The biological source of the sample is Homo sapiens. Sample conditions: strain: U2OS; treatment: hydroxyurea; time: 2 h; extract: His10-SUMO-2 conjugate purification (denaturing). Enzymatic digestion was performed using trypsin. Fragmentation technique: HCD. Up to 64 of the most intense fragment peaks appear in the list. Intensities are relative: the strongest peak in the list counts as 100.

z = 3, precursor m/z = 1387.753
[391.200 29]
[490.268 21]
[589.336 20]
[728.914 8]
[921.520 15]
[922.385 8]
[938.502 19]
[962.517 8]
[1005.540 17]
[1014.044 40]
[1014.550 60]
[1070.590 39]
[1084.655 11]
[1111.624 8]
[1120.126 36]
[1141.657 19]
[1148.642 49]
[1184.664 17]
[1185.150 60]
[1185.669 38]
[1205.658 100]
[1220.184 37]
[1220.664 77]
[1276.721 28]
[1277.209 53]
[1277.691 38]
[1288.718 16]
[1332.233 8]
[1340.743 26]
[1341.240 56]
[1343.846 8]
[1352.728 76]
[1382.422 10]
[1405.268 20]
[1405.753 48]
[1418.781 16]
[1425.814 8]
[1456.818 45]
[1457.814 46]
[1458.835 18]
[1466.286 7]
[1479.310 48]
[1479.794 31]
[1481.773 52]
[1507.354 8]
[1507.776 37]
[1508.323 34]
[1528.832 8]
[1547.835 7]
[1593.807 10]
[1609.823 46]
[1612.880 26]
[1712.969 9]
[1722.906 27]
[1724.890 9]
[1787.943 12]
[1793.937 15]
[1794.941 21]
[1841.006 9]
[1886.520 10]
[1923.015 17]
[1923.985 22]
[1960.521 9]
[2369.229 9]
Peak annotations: 391.200 y3, 490.268 y4, 589.336 y5, 728.914 b14(2+), 938.502 y8, 1005.540 b20-NH3(2+), 1014.044 b20(2+), 1014.550 b20(2+)+i, 1070.590 b21(2+), 1111.624 b22-NH3(2+), 1120.126 b22(2+), 1141.657 y11-CH4SO, 1148.642 y10, 1184.664 b23(2+), 1205.658 y11, 1220.184 b24(2+), 1276.721 b25(2+), 1332.233 b26-NH3(2+), 1340.743 b26(2+), 1341.240 b26(2+)+i, 1352.728 y12, 1405.268 b27(2+), 1456.818 b14, 1457.814 b14+i, 1481.773 y13, 1609.823 y14, 1722.906 y15, 1793.937 y16, 1794.941 y16+i, 1841.006 b18, 1923.015 y17
Candidate peptides: {"TPASPVVHIRGLIDGVVEADLVEALQEFGPISYVVVM(+15.99)PK": 0.90}
Formula: C190H306N46O56S
Bond coverage: 16 of 38
Protein match: Heterogeneous nuclear ribonucleoprotein L (HNRNPL, P14866)
Location: 98-136
Protein's organism: Homo sapiens
Order taken from the database: T1-D14, G15-E18, A19-D20, P30-I31, S32-V34, M37-K39